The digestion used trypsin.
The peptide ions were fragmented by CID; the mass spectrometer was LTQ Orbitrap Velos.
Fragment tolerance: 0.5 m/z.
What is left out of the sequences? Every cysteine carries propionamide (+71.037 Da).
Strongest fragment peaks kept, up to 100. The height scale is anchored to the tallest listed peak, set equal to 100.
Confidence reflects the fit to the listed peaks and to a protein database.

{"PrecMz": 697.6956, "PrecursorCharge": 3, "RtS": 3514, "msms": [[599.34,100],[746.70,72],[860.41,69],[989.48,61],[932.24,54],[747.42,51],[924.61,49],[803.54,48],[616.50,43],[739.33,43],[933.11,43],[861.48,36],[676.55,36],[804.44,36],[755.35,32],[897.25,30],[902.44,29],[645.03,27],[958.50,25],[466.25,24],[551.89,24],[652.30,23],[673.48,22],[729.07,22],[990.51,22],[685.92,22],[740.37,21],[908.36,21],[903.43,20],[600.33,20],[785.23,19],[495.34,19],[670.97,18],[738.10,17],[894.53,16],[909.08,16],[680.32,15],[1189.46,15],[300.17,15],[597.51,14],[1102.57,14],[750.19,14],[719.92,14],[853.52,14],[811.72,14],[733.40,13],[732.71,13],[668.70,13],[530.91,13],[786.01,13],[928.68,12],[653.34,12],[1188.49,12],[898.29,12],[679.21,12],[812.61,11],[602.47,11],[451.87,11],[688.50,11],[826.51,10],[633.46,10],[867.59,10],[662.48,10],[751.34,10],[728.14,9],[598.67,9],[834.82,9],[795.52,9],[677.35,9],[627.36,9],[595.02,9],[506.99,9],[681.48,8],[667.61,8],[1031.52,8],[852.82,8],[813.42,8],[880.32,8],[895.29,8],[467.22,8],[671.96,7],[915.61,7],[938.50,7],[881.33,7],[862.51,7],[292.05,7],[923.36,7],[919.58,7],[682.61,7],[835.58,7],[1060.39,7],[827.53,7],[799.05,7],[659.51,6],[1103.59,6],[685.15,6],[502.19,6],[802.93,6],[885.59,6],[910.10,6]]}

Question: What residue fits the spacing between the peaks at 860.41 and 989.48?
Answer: Peak-to-peak difference 129.07; matches glutamate (E), residue mass 129.04.

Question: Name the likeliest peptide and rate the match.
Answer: KLDELGVAYIEGGFPGSNPK
Confidence: 0.99

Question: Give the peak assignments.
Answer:
300.17: b(5)++ or y(6)++
495.34: y(10)++ or b(9)++
502.19: y(5)
551.89: y(11)++ or b(10)++
599.34: y(6) or b(5)
616.50: b(11)++
633.46: y(12)++
645.03: b(12)++
673.48: b(13)++
746.70: y(15)++ or b(14)++
755.35: b(7)
795.52: b(15)++
803.54: y(16)++ or y(8)
826.51: b(8)
827.53: b(8) M+1
860.41: y(9)
861.48: y(9) M+1
867.59: b(17)++
915.61: b(18)-H2O++
924.61: b(18)++
989.48: y(10)
990.51: y(10) M+1
1102.57: y(11) or b(10)